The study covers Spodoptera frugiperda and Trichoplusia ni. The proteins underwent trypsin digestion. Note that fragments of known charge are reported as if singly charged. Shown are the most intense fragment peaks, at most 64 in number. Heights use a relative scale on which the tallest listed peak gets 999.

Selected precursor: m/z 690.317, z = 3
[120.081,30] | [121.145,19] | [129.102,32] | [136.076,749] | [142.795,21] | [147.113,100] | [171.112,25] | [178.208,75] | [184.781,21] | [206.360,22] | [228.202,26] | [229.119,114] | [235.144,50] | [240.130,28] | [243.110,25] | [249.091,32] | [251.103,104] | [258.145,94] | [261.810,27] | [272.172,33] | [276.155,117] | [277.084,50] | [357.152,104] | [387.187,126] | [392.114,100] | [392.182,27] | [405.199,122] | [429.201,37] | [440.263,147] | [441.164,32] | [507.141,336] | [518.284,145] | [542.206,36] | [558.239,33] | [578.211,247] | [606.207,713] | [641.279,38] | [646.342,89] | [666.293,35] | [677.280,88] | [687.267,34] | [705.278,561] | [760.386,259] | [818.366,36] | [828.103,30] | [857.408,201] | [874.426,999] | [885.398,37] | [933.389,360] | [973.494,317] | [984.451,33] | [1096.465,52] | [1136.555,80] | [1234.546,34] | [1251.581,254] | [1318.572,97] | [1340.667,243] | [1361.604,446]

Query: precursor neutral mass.
Taking the proton mass 1.00728 off the m/z and then multiplying by 3 gives 2067.929 Da.

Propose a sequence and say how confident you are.
M(ox)EDDVVIDYVNNQLEEK 99%

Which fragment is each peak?
129.102 -> y1-H2O, 136.076 -> imm Y, 147.113 -> y1, 229.119 -> int. ID, 243.110 -> int. NQ, 249.091 -> a2, 258.145 -> y2-H2O, 276.155 -> y2, 277.084 -> b2, 357.152 -> int. NNQ, 387.187 -> y3-H2O, 392.114 -> b3, 392.182 -> int. IDY, 405.199 -> y3, 429.201 -> y7-NH3^2, 507.141 -> b4, 518.284 -> y4, 578.211 -> a5, 606.207 -> b5, 641.279 -> b6-CH4SO, 646.342 -> y5, 677.280 -> a6, 687.267 -> b6-H2O, 705.278 -> b6, 760.386 -> y6, 818.366 -> b7, 857.408 -> y7-NH3, 874.426 -> y7, 933.389 -> b8, 973.494 -> y8, 1096.465 -> b9, 1136.555 -> y9, 1234.546 -> y10-NH3, 1251.581 -> y10

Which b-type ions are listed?
b2, b3, b4, b5, b6, b7, b8 and b9.

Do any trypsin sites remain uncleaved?
None present.